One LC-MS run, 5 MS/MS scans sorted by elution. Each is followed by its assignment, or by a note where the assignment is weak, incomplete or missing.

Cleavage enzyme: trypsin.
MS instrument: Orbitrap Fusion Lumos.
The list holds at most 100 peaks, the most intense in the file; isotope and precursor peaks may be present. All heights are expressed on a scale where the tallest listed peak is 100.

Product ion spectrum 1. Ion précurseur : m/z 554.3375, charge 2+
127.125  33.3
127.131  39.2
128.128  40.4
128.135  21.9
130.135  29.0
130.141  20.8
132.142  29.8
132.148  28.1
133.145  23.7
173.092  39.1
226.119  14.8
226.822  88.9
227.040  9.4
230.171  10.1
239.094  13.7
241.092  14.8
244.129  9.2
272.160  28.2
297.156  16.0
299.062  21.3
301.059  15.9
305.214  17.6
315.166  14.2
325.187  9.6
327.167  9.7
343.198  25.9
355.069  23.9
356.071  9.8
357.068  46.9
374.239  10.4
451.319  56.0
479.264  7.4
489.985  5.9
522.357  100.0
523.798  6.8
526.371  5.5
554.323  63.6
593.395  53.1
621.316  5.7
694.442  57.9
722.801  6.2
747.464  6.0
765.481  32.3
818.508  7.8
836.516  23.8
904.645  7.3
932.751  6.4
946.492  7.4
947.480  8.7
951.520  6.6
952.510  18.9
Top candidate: TAVAATAAK[+304.2071]
How sure: 99%
Calculated mass: 1106.6620 Da | Backbone bonds with an ion: 7 of 8 | From protein: Uncharacterized protein (Bd3119, Q6MIN4) | Organism: Bdellovibrio bacteriovorus
Ions assigned:
y1: 451.319
y2: 522.357
y3: 593.395
y4: 694.442
y5: 765.481
y6: 836.516
b2: 173.092
b3: 272.160
b4: 343.198
y5-H2O: 747.464
y5-H2O(2+): 374.239
y6-H2O: 818.508
b4-H2O: 325.187
int. AAT-H2O: 226.119
int. AAT: 244.129
int. AATA: 315.166
tag ion: 305.214
tag reporter: 127.125
tag reporter: 127.131
tag reporter: 128.128
tag reporter: 128.135
tag reporter: 130.135
tag reporter: 130.141
tag reporter: 132.142
tag reporter: 132.148
tag reporter: 133.145

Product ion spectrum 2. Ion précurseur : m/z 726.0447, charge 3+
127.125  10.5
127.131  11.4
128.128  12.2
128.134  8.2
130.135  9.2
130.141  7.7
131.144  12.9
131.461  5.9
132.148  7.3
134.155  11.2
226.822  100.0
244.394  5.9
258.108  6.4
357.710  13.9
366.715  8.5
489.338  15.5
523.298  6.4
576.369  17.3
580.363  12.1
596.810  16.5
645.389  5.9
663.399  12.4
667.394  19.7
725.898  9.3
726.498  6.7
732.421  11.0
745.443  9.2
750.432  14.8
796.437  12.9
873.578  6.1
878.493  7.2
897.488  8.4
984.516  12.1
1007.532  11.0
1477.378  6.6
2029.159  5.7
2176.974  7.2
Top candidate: [+304.2071]-AISSSQENASTESK[+304.2071]Q[+0.9840]
How sure: 99%
Calculated mass: 2175.1152 Da | Backbone bonds with an ion: 11 of 14
Ions assigned:
y2: 580.363
y3: 667.394
y4: 796.437
y5: 897.488
y6: 984.516
b2: 489.338
b3: 576.369
b4: 663.399
b5: 750.432
b6: 878.493
b7: 1007.532
b4-H2O: 645.389
b5-H2O: 732.421
int. QE: 258.108
tag reporter: 127.125
tag reporter: 127.131
tag reporter: 128.128
tag reporter: 128.134
tag reporter: 130.135
tag reporter: 130.141
tag reporter: 131.144
tag reporter: 132.148
tag reporter: 134.155

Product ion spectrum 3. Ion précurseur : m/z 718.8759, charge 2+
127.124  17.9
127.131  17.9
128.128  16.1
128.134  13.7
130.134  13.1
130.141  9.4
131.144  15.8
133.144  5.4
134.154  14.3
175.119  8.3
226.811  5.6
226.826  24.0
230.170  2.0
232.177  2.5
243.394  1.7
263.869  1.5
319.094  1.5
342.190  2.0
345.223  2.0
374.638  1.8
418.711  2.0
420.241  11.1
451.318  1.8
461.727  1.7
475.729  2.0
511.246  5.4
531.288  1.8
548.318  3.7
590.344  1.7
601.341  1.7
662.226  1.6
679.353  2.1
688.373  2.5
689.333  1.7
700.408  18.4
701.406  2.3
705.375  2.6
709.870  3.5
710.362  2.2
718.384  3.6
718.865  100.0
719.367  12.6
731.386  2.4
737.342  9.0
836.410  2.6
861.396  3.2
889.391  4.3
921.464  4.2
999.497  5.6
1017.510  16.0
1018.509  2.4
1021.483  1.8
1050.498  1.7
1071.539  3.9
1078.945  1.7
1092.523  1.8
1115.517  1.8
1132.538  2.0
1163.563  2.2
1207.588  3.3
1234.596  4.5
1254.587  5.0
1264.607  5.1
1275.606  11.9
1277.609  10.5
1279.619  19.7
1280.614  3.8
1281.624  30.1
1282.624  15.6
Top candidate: [+304.2071]-DW[+15.9949]DVNAAAVR
How sure: 75%
Ions assigned:
y1: 175.119
y3: 345.223
y6: 601.341
y7: 700.408
y9: 1017.510
b1: 420.241
b3: 737.342
b4: 836.410
b6: 1021.483
b7: 1092.523
b8: 1163.563
y9-H2O: 999.497
parent-H2O(2+): 709.870
parent-NH3(2+): 710.362
tag reporter: 127.124
tag reporter: 127.131
tag reporter: 128.128
tag reporter: 128.134
tag reporter: 130.134
tag reporter: 130.141
tag reporter: 131.144
tag reporter: 133.144
tag reporter: 134.154
y7 isotope: 701.406
y9 isotope: 1018.509

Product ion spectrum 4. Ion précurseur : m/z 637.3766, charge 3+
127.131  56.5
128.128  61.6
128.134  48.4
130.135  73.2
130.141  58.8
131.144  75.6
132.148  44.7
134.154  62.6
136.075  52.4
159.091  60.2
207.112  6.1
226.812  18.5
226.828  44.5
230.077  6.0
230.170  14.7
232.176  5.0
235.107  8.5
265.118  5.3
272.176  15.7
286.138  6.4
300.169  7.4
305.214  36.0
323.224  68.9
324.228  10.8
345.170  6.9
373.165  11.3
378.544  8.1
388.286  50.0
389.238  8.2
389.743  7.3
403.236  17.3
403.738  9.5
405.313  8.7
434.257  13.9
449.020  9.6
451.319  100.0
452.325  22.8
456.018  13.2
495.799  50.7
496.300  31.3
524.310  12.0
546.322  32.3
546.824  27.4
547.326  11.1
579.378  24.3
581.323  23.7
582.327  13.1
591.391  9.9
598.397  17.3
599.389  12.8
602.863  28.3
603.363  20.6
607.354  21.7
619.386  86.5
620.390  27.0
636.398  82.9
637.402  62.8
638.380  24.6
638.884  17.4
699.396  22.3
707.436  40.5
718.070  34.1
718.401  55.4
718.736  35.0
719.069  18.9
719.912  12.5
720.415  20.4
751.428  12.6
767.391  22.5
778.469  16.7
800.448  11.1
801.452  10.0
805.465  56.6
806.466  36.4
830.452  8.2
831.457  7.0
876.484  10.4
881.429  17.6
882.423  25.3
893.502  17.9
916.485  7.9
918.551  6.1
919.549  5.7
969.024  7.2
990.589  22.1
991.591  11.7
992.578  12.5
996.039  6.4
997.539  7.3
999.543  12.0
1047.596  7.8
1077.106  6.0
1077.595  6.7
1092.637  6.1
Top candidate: K[+304.2071]WWIVDAAGQK[+304.2071]
How sure: 95%
Calculated mass: 1909.1071 Da | Backbone bonds with an ion: 8 of 10 | From protein: Large ribosomal subunit protein uL13 (rplM, Q6MQH5) | Organism: Bdellovibrio bacteriovorus
Ions assigned:
y1: 451.319
y2: 579.378
y4: 707.436
y5: 778.469
y6: 893.502
y7: 992.578
b2: 619.386
b3: 805.465
b3(2+): 403.236
b4: 918.551
y6-NH3: 876.484
a1: 405.313
a2: 591.391
int. VDA: 286.138
imm. W: 159.091
tag ion: 305.214
tag reporter: 127.131
tag reporter: 128.128
tag reporter: 128.134
tag reporter: 130.135
tag reporter: 130.141
tag reporter: 131.144
tag reporter: 132.148
tag reporter: 134.154
b3(2+) isotope: 403.738
y1 isotope: 452.325
b2 isotope: 620.390
b3 isotope: 806.466
b4 isotope: 919.549

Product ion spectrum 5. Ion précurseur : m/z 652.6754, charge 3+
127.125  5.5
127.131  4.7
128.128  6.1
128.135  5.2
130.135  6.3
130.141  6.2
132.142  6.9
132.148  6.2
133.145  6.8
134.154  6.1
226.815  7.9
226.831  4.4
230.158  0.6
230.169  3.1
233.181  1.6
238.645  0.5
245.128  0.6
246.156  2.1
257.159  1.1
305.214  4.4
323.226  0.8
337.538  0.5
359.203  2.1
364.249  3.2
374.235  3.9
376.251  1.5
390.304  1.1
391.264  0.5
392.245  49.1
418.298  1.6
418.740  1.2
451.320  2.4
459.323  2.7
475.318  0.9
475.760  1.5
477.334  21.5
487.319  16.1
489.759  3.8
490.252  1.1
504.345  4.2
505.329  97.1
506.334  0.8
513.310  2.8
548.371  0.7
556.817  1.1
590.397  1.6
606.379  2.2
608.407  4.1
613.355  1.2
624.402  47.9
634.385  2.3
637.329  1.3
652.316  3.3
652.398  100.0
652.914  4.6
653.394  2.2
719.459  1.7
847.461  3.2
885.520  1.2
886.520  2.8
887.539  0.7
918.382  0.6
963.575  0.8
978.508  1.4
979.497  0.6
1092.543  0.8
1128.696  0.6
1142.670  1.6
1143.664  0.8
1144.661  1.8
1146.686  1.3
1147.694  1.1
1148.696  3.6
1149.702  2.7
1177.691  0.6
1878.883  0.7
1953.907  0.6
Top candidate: [+304.2071]-AHFGFNMPILYN[+0.9840]AR
How sure: 65%
Ions assigned:
y2: 246.156
y5: 637.329
y7: 847.461
y9: 1092.543
b1: 376.251
b2: 513.310
b2(2+): 257.159
b4(2+): 359.203
b6: 978.508
b6(2+): 489.759
tag ion: 305.214
tag reporter: 127.125
tag reporter: 127.131
tag reporter: 128.128
tag reporter: 128.135
tag reporter: 130.135
tag reporter: 130.141
tag reporter: 132.142
tag reporter: 132.148
tag reporter: 133.145
tag reporter: 134.154